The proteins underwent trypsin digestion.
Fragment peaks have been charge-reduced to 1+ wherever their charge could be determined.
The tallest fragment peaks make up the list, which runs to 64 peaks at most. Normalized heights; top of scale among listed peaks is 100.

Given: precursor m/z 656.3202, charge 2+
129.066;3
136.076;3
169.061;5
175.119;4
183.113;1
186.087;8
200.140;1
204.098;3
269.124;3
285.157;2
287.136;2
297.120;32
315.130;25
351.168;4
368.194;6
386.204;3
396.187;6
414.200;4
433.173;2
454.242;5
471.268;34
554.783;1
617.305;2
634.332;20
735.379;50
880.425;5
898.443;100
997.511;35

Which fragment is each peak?
175.119: y1+, 471.268: y4+, 634.332: y5+, 735.379: y6+, 368.194: y6++, 898.443: y7+, 997.511: y8+, 315.130: b3+, 414.200: b4+, 454.242: y4-NH3+, 617.305: y5-NH3+, 880.425: y7-H2O+, 169.061: b2-H2O+, 297.120: b3-H2O+, 396.187: b4-H2O+, 287.136: a3+, 386.204: a4+, 186.087: internal-GQ, 285.157: internal-GQV, 136.076: imm(Y)

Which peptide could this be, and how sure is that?
#1 EGQVYTYPAQR	0.99